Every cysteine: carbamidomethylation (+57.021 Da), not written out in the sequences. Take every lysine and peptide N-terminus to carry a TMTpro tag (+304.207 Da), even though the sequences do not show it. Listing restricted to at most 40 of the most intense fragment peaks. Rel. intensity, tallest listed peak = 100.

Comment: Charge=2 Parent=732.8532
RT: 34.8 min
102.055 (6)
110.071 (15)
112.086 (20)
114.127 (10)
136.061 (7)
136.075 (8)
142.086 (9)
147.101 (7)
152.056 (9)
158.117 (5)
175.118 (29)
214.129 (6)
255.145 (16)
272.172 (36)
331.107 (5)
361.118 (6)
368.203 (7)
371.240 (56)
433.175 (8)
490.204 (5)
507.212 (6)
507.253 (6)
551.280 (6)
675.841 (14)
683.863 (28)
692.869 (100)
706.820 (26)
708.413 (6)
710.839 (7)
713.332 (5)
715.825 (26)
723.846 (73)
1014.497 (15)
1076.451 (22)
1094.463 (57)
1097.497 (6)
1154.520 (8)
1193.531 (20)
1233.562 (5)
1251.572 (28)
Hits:
* SCGPSEDGVPR (prob. 0.80)
* SCGPSEGDVPR (prob. 0.05)
These differ by one swap of neighbours.
Assigned peaks, taking the likeliest candidate: Imm-E (102.055), Imm-R-NH3 (112.086), y1 (175.118), y2-NH3 (255.145), y2 (272.172), y3 (371.240), parent-H2O++ (723.846), b8-H2O (1076.451), b8 (1094.463), b9 (1193.531)

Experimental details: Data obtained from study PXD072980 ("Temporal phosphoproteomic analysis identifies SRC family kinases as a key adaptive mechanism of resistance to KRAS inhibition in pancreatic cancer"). The analysed material came from Homo sapiens. The sample: material: pancreatic cancer cells. The proteins had been digested by trypsin. Fragmentation was carried out by HCD, with Orbitrap Exploris 480 as the instrument.